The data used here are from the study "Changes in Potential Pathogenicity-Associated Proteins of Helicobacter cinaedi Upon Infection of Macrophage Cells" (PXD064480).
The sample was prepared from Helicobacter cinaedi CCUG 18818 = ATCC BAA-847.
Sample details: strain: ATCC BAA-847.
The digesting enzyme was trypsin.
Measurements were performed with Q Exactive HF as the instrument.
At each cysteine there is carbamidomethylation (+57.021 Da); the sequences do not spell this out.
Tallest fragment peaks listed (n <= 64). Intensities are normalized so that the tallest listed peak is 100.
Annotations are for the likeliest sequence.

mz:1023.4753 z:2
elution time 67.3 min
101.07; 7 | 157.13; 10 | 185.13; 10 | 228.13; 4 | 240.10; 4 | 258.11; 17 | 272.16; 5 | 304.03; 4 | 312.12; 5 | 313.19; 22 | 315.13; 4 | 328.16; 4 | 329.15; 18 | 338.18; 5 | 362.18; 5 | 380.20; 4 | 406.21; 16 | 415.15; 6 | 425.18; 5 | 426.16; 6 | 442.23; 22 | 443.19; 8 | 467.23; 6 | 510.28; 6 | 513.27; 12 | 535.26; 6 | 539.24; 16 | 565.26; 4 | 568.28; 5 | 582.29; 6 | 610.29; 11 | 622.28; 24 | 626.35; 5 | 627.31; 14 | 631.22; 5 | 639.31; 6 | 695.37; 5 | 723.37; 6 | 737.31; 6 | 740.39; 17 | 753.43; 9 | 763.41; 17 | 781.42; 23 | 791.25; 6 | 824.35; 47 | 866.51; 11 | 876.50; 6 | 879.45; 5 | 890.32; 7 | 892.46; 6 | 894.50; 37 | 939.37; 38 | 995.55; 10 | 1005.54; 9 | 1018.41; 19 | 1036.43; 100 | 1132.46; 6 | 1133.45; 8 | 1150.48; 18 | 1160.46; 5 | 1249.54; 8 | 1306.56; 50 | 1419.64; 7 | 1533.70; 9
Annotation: 406.21 (y3 +CVK) | 535.26 (y4 +E) | 622.28 (y5 +S) | 737.31 (y6 +D) | 824.35 (y7 +S) | 939.37 (y8 +N[+0.9840]) | 1036.43 (y9 +P) | 1150.48 (y10 +N) | 1249.54 (y11 +V) | 1306.56 (y12 +G) | 1419.64 (y13 +I) | 1533.70 (y14 +N) | 185.13 (b2 +AI) | 313.19 (b3 +Q) | 442.23 (b4 +E) | 513.27 (b5 +A) | 627.31 (b6 +N) | 740.39 (b7 +I) | 1018.41 (y9-H2O) | 1132.46 (y10-H2O) | 1133.45 (y10-NH3) | 610.29 (b6-NH3) | 723.37 (b7-NH3) | 879.45 (b9-NH3) | 157.13 (a2) | 228.13 (internal NI) | 240.10 (internal QE-H2O) | 258.11 (internal QE) | 315.13 (internal EAN) | 329.15 (internal QEA) | 415.15 (internal PN[+0.9840]SD) | 631.22 (internal PN[+0.9840]SDSE) | 101.07 (Q immonium)
ID: AIQEANIGVNPN[+0.9840]SDSECVK [almost certain, 99%]
PTMs: deamidation on N12
Monoisotopic mass: 2044.9371 Da
Matched intensity: 69%
Bond coverage: 15 of 18
Taxon: Helicobacter cinaedi
Measured neutral mass: 2044.936 Da
Order not shown by the fragments: A1-I2, C17-K19